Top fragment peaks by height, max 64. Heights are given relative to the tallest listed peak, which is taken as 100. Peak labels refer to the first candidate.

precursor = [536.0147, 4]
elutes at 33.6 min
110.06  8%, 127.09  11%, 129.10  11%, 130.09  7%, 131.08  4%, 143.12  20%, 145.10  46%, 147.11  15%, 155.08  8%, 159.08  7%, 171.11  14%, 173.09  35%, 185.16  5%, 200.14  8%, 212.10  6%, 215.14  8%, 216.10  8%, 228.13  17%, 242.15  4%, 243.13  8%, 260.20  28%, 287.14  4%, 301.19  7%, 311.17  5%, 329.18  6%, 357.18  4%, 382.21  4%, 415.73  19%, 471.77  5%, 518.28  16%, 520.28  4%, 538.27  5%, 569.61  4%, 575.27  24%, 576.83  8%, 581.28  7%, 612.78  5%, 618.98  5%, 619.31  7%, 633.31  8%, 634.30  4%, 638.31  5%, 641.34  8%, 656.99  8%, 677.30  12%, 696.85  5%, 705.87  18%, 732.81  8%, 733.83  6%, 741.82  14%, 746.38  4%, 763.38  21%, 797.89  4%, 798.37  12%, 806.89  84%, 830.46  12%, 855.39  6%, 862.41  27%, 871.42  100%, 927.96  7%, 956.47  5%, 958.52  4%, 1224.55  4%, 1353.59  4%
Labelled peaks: 147.11 y1 +K; 260.20 y2 +I; 518.28 y4 +EE; 633.31 y5 +D; 520.28 y8^2 +RHL; 576.83 y9^2 +I; 641.34 y10^2 +E; 705.87 y11^2 +E; 763.38 y12^2 +D; 806.89 y13^2 +S; 538.27 y13^3; 871.42 y14^2 +E; 581.28 y14^3; 927.96 y15^2 +I; 618.98 y15^3; 956.47 y16^2 +G; 656.99 y17^3 +G; 173.09 b2 +AT; 287.14 b4 +GG; 129.10 y1-H2O; 130.09 y1-NH3; 696.85 y11-H2O^2; 797.89 y13-H2O^2; 862.41 y14-H2O^2; 155.08 b2-H2O; 212.10 b3-H2O; 382.21 b5-H2O; 145.10 a2; 131.08 internal TG-CO; 143.12 internal GI-CO; 159.08 internal TG; 171.11 internal GI; 215.14 internal IE-CO; 216.10 internal TGG; 228.13 internal GGI; 243.13 internal IE; 329.18 internal TGGI; 357.18 internal GGIE; 619.31 y15^3+i
Possible identities:
#1 ATGGIESDEEIRHLDEEIK, high
PTMs: none
Molecular formula: C89H145N25O36
Monoisotopic mass: 2140.0284 Da
Precursor mass error: +0.6 ppm
Intensity explained: 75%
Precursor neutral mass: 2140.030 Da

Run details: Recorded for this sample: run type: standard. Fragmentation was carried out by HCD. The peptides are synthetic standards.